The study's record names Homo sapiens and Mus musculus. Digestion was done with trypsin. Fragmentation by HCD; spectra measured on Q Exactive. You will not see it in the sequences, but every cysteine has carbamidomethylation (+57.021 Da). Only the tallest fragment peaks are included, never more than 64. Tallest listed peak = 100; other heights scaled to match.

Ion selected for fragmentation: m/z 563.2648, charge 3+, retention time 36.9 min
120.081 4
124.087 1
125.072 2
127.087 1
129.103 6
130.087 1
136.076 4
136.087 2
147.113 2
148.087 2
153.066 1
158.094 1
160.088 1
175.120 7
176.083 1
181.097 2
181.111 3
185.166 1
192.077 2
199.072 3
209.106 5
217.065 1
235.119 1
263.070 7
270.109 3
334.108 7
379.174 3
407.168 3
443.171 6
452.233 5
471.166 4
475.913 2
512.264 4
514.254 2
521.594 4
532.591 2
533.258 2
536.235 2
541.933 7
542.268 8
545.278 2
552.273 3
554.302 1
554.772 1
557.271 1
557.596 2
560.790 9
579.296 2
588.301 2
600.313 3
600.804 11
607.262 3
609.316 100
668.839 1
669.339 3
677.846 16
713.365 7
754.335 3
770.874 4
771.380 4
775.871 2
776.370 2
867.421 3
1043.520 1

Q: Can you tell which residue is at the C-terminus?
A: R, arginine.

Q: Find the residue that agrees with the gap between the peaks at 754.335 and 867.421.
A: They sit 113.086 apart, and that matches leucine or isoleucine (L/I) (residue mass 113.084).

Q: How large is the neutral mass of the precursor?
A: 1686.773 Da, found by subtracting 1.00728 from the m/z and multiplying the difference by 3.

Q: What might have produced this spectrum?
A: {"M(+15.99)DAHPPRLFACSNR": "99%"}

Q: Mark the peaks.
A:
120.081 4 immonium F
124.087 1 ?
125.072 2 ?
127.087 1 ?
129.103 6 ?
130.087 1 ?
136.076 4 ?
136.087 2 ?
147.113 2 ?
148.087 2 ?
153.066 1 ?
158.094 1 y(1)-NH3
160.088 1 ?
175.120 7 y(1)
176.083 1 ?
181.097 2 ?
181.111 3 ?
185.166 1 ?
192.077 2 ?
199.072 3 b(2)-CH4SO
209.106 5 AH internal
217.065 1 ?
235.119 1 HP internal
263.070 7 b(2)
270.109 3 b(3)-CH4SO
334.108 7 b(3)
379.174 3 ?
407.168 3 b(4)-CH4SO
443.171 6 a(4)
452.233 5 y(11)³⁺
471.166 4 b(4)
475.913 2 y(12)³⁺
512.264 4 y(8)²⁺
514.254 2 y(13)³⁺
521.594 4 ?
532.591 2 ?
533.258 2 ?
536.235 2 ?
541.933 7 parent-CH4SO³⁺
542.268 8 parent-CH4SO³⁺ 13C
545.278 2 ?
552.273 3 y(9)-NH3²⁺
554.302 1 ?
554.772 1 ?
557.271 1 ?
557.596 2 parent-NH3³⁺
560.790 9 y(9)²⁺
579.296 2 ?
588.301 2 ?
600.313 3 y(10)-H2O²⁺
600.804 11 y(10)-NH3²⁺
607.262 3 y(5)
609.316 100 y(10)²⁺
668.839 1 y(11)-H2O²⁺
669.339 3 y(11)-NH3²⁺
677.846 16 y(11)²⁺
713.365 7 y(12)²⁺
754.335 3 y(6)
770.874 4 y(13)²⁺
771.380 4 y(13)²⁺ 13C
775.871 2 ?
776.370 2 ?
867.421 3 y(7)
1043.520 1 ?